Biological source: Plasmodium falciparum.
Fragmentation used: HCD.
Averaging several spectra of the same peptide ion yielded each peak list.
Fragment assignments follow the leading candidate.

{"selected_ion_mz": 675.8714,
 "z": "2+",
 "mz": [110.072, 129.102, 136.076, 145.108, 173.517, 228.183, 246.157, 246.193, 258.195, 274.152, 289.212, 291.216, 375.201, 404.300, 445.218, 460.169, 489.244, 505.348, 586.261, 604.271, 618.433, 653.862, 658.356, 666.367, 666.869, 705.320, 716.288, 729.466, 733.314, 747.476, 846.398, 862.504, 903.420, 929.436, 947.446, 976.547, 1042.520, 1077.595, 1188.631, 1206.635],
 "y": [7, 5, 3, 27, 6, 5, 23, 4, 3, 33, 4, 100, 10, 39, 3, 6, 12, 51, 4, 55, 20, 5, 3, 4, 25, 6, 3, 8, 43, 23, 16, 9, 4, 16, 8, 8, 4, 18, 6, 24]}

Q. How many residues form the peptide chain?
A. Its length is 9 residues.

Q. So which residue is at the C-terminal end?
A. Lysine (K).

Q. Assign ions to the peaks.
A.
291.216  y1 +K(itraq4)
404.300  y2 +I
505.348  y3 +T
618.433  y4 +I
747.476  y5 +E
862.504  y6 +D
976.547  y7 +N
1077.595  y8 +T
274.152  b1 +(itraq4)-E
375.201  b2 +T
489.244  b3 +N
604.271  b4 +D
733.314  b5 +E
846.398  b6 +I
947.446  b7 +T
729.466  y5-H2O
586.261  b4-H2O
716.288  b5-NH3
929.436  b7-H2O
1042.520  b8-H2O
246.157  a1
705.320  a5
666.869  p-H2O^2+
460.169  int(TNDE)
145.108  whole tag

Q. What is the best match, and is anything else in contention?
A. (itraq4)-ETNDEITIK(itraq4)
Confidence in the match: 0.99

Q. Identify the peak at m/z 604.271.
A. Peak m/z 604.271 -> b4: the first 4 residues (ETND), charge 1+.

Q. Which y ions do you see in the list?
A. y1, y2, y3, y4, y5, y6, y7 and y8.

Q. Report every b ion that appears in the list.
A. b1, b2, b3, b4, b5, b6 and b7.